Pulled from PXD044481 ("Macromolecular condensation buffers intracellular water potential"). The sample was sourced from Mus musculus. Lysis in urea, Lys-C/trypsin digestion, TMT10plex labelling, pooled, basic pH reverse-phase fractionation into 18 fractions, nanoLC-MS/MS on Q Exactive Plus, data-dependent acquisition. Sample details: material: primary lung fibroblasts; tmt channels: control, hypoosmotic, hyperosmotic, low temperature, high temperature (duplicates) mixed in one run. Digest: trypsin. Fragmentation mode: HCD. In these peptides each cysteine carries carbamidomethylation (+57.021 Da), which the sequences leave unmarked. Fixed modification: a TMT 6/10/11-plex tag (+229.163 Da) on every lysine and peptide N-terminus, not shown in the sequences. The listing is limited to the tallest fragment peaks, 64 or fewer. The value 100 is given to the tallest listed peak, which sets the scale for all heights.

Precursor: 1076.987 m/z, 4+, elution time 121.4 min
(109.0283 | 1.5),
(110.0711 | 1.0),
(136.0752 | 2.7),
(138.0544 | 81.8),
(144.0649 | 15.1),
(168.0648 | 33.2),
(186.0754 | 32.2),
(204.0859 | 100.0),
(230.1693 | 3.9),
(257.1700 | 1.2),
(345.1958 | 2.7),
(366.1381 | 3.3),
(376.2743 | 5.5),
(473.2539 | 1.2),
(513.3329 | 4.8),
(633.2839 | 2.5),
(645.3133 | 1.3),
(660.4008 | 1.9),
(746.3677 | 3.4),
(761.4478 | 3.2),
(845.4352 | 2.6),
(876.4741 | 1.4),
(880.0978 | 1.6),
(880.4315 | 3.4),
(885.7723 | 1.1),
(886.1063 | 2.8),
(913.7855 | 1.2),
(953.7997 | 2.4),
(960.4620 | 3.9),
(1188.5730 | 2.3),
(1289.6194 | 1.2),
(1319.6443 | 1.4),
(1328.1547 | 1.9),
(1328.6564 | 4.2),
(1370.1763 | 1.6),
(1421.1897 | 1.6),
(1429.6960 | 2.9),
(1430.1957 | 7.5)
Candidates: {"DQCIVDDITYNVNDTFHK, glycosylated (about 1648 Da of glycan, composition uncertain), taking the precursor as the M+2 isotope peak": 0.90}
Annotated peaks: y1 +K = 376.27, y2 +H = 513.33, y2(2+) = 257.17, y3 +F = 660.40, y4 +T = 761.45, y5 +D = 876.47, b1 +D = 345.20, b2 +Q = 473.25, b3 +C = 633.28, b4 +I = 746.37, b5 +V = 845.44, b6 +D = 960.46, b8 +DI = 1188.57, b9 +T = 1289.62, oxonium HexNAc fragment = 138.05, oxonium HexNAc fragment = 144.06, oxonium HexNAc-2H2O = 168.06, oxonium HexNAc-H2O = 186.08, oxonium HexNAc = 204.09, oxonium HexHexNAc = 366.14, Y0(3+) = 885.77, Y0(2+) = 1328.15, Y1(2+) = 1429.70, imm. H = 110.07, imm. Y = 136.08, whole tag = 230.17, Y0(3+)+i = 886.11, Y0(2+)+i = 1328.66, Y1(2+)+i = 1430.20